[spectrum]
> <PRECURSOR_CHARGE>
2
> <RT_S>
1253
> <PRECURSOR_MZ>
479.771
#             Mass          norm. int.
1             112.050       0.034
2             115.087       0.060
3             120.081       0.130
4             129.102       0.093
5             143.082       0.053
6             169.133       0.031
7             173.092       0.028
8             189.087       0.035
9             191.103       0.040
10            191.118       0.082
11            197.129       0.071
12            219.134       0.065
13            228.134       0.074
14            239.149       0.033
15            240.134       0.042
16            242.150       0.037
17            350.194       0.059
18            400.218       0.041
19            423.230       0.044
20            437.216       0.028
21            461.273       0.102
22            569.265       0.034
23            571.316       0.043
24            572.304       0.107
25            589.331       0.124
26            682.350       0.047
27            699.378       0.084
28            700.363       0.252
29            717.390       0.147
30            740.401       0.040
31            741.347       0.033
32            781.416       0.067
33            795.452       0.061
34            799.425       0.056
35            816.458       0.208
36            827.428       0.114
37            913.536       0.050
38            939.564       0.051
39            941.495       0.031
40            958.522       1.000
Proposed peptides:
1. AAVQQKNSL (very strong)
PTMs: none | Matched intensity: 42% | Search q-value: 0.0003 | Organism: Homo sapiens
Marked peaks: 115.087: a2 | 143.082: b2 | 219.134: y2 | 228.134: internal VQ | 242.150: b3 | 350.194: y6-18^2+ | 400.218: y7-17^2+ | 461.273: y4 | 571.316: y5-18 | 572.304: y5-17 | 589.331: y5 | 699.378: y6-18 | 700.363: y6-17 | 717.390: y6 | 740.401: b7 | 799.425: y7-17 | 816.458: y7

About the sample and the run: Organism(s): Homo sapiens. Conditions of this sample: material: primary tumor tissue (large intestine); clinical group: colorectal adenocarcinoma; extract: HLA class I peptides (W6/32 immunoprecipitation). Protease digestion: not performed. Measurements were performed with Orbitrap Ascend as the instrument.